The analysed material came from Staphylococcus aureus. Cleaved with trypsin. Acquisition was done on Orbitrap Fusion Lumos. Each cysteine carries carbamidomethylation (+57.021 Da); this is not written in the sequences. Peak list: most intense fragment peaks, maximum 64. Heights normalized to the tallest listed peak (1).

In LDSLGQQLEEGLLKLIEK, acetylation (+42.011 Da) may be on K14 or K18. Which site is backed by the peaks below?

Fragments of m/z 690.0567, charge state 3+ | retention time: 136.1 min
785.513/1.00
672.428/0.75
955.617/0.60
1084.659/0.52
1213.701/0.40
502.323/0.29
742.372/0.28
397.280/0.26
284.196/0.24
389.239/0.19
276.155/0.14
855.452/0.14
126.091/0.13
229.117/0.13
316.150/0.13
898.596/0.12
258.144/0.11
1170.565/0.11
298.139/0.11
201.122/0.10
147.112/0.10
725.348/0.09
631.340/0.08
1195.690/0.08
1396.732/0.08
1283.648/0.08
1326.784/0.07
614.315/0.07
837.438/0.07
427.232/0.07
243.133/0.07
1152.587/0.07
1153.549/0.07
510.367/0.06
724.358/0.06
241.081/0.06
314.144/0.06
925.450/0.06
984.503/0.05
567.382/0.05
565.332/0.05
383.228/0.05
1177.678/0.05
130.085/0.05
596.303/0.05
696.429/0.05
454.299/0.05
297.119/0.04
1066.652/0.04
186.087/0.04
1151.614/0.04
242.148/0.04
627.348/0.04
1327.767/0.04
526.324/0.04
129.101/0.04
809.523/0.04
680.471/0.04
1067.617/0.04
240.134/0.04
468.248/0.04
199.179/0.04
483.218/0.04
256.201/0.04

K14, not K18, is consistent with y2 at 276.155, y3 at 389.239 and y4 at 502.323. With the modification at K14, the peptide reads LDSLGQQLEEGLLK(ac)LIEK.

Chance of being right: 0.90
Fragment annotation: {"126.091": "imm. K(ac)-NH3", "129.101": "y1-H2O", "130.085": "y1-NH3", "147.112": "y1", "186.087": "internal GQ", "201.122": "a2", "229.117": "b2", "242.148": "internal QL", "243.133": "internal LE", "256.201": "internal LK(ac)-CO", "258.144": "y2-H2O", "276.155": "y2", "284.196": "internal LK(ac)", "298.139": "b3-H2O", "314.144": "internal GQQ", "316.150": "b3", "389.239": "y3", "397.280": "internal LLK(ac)", "427.232": "internal LGQQ", "454.299": "internal GLLK(ac)", "468.248": "b5-H2O", "502.323": "y4", "510.367": "internal LLK(ac)L", "526.324": "internal K(ac)LIE", "596.303": "b6-H2O", "614.315": "b6", "672.428": "y5", "724.358": "b7-H2O", "725.348": "b7-NH3", "742.372": "b7", "785.513": "y6", "837.438": "b8-H2O", "855.452": "b8", "898.596": "y7", "955.617": "y8", "984.503": "b9", "1066.652": "y9-H2O", "1084.659": "y9", "1170.565": "b11", "1195.690": "y10-H2O", "1213.701": "y10", "1283.648": "b12", "1326.784": "y11", "1396.732": "b13"}